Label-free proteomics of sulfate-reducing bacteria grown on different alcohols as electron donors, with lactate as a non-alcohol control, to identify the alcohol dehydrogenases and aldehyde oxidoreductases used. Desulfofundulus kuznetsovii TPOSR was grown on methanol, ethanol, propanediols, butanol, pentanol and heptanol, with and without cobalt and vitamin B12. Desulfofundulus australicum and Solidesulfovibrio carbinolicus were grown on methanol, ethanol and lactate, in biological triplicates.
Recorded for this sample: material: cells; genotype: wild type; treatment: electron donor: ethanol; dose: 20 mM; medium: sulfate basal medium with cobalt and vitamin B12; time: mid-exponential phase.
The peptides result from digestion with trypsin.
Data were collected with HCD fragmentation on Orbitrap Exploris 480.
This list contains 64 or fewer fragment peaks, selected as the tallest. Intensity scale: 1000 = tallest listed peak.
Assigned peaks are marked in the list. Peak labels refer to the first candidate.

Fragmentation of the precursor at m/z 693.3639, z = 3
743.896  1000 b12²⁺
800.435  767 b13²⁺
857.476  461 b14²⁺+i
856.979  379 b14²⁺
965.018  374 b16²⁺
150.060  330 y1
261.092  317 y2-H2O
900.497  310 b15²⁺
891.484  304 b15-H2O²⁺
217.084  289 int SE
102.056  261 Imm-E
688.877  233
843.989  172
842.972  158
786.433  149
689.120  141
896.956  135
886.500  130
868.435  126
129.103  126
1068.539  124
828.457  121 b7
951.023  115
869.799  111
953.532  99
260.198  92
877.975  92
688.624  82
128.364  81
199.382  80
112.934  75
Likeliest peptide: QRLTTLDREMLELLSEM
Probability correct: 0.90
Calculated mass: 2077.0548 Da | Precursor mass error: +7.3 ppm | Intensity explained: 68% | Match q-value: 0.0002 | Precursor neutral mass: 2077.070 Da | Residues whose order the peaks leave open: Q1-D7, R8-E12